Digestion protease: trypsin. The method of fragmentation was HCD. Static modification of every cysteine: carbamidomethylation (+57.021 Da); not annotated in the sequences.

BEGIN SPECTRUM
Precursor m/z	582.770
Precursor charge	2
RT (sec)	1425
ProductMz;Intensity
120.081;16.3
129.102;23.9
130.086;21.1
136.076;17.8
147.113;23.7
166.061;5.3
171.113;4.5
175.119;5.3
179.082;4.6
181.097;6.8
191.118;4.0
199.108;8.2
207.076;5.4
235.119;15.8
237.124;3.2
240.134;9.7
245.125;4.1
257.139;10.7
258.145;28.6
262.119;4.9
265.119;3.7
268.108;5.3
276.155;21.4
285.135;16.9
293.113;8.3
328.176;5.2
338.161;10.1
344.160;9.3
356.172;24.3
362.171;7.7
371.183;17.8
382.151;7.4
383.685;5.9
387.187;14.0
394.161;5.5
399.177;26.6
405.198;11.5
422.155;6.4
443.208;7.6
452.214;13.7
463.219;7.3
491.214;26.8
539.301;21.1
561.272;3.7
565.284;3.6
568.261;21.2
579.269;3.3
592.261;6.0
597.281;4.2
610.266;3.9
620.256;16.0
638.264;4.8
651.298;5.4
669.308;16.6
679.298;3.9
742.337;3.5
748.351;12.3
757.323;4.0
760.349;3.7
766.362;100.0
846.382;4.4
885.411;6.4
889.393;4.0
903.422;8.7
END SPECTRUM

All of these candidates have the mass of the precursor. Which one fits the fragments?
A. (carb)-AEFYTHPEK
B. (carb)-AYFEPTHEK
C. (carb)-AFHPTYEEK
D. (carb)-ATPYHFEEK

Option C. Matching b and y ions: 3 for A, 3 for B, 13 for C and 5 for D.

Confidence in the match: near certain
Explained peaks: immonium F (120.08) | y1-18 (129.10) | y1-17 (130.09) | immonium Y (136.08) | y1 (147.11) | int(PT-28) (171.11) | int(PT-18) (181.10) | int(PT) (199.11) | int(HP) (235.12) | int(TY-28) (237.12) | int(FH-28) (257.14) | y2-18 (258.15) | b2 (262.12) | int(TY) (265.12) | y2 (276.16) | int(FH) (285.14) | int(YE) (293.11) | int(PTY-18) (344.16) | int(PTY) (362.17) | a3 (371.18) | y6(2+) (383.69) | y3-18 (387.19) | int(TYE) (394.16) | b3 (399.18) | y3 (405.20) | int(YEE) (422.16) | y7-18(2+) (443.21) | y7(2+) (452.21) | int(PTYE) (491.21) | y4 (568.26) | b5-18 (579.27) | b5 (597.28) | int(PTYEE) (620.26) | y5-18 (651.30) | y5 (669.31) | b6-18 (742.34) | y6-18 (748.35) | b6 (760.35) | y6 (766.36) | y7-18 (885.41) | y7 (903.42)